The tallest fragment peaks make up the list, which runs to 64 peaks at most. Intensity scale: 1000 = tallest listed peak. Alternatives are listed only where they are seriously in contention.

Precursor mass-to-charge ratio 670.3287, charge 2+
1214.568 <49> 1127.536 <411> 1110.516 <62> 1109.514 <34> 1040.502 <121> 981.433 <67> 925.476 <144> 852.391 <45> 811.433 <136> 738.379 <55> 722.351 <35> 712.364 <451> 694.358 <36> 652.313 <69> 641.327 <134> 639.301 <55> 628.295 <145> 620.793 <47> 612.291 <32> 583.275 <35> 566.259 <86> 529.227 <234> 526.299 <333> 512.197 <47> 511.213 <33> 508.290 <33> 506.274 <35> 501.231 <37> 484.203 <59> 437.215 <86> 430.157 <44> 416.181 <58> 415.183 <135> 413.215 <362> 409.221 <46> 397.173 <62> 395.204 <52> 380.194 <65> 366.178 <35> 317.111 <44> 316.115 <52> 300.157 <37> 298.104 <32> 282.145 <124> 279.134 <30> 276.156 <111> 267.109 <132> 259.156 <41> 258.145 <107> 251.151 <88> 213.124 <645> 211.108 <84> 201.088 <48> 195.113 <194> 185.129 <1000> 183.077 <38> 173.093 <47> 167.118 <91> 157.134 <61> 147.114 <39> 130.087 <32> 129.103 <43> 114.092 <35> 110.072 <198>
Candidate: [Delta:H(2)C(2)]-VSSDNVADLHEK (prob. 0.85)
Theoretical neutral mass: 1338.6416 Da; Precursor mass error: +1.0 ppm; Bond coverage: 11 of 11; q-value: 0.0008; Protein's organism: Homo sapiens; Precursor neutral mass: 1338.643 Da; Residues whose order the peaks leave open: none
Assigned peaks:
mz,ion
185.129,a2
213.124,b2
712.364,y6
1127.536,y10
413.215,y3
526.299,y4
529.227,b5
110.072,immonium H
195.113,b2-18
628.295,b6
925.476,y8
811.433,y7
415.183,b4
641.327,y5
267.109,internal HE
282.145,b3-18
1040.502,y9
276.156,y2
258.145,y2-18
251.151,internal LH
437.215,internal ADLH
380.194,internal LHE
397.173,b4-18
1110.516,y10-17
416.181,internal SDNV
395.204,y3-18
1214.568,y11
512.197,b5-17
317.111,internal SDN
129.103,y1-18
147.114,y1
300.157,b3
501.231,a5
694.358,y6-18
366.178,internal DLH
511.213,b5-18
508.290,y4-18
130.087,y1-17

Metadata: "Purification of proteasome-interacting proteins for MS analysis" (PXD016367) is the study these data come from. Organism of origin: Homo sapiens. Experimental condition: strain: HCT116; material: cells; genotype: PSMD6-EGFP-3xFLAG knock-in (homozygous); treatment: formaldehyde cross-linking 0.2%; extract: anti-FLAG pull-down, FLAG peptide elution. Protease used: trypsin. Setup: Q Exactive, HCD.